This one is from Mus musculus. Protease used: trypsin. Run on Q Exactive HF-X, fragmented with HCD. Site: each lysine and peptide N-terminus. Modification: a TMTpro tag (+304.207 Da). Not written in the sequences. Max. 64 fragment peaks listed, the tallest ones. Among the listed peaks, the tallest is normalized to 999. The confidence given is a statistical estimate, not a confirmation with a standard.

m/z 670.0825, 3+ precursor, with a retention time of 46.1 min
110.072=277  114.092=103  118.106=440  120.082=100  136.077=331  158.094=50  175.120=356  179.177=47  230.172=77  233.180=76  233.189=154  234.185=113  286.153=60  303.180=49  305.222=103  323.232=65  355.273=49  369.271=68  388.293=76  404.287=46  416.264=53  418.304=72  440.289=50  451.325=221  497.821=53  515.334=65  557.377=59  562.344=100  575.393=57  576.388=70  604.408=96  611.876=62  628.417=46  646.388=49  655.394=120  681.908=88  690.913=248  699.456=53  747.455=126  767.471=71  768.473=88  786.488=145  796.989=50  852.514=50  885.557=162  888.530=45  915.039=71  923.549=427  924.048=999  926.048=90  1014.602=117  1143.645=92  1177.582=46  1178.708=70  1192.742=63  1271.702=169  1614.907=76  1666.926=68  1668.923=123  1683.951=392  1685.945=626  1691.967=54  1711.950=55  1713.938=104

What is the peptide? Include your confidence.
KQEEVSAIVIQR
How sure: 0.99
Other possibilities: none close

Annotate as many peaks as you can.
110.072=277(?)  114.092=103(?)  118.106=440(?)  120.082=100(?)  136.077=331(?)  158.094=50(y1-NH3)  175.120=356(y1)  179.177=47(?)  230.172=77(?)  233.180=76(?)  233.189=154(?)  234.185=113(?)  286.153=60(y2-NH3)  303.180=49(y2)  305.222=103(?)  323.232=65(?)  355.273=49(?)  369.271=68(?)  388.293=76(?)  404.287=46(?)  416.264=53(y3)  418.304=72(?)  440.289=50(?)  451.325=221(?)  497.821=53(b3++)  515.334=65(y4)  557.377=59(?)  562.344=100(b4++)  575.393=57(?)  576.388=70(?)  604.408=96(?)  611.876=62(b5++)  628.417=46(y5)  646.388=49(b6-H2O++)  655.394=120(b6++)  681.908=88(b7-H2O++)  690.913=248(b7++)  699.456=53(y6)  747.455=126(b8++)  767.471=71(?)  768.473=88(y7-H2O)  786.488=145(y7)  796.989=50(b9++)  852.514=50(?)  885.557=162(y8)  888.530=45(?)  915.039=71(?)  923.549=427(?)  924.048=999(?)  926.048=90(?)  1014.602=117(y9)  1143.645=92(y10)  1177.582=46(?)  1178.708=70(?)  1192.742=63(?)  1271.702=169(y11)  1614.907=76(?)  1666.926=68(?)  1668.923=123(?)  1683.951=392(?)  1685.945=626(?)  1691.967=54(?)  1711.950=55(?)  1713.938=104(?)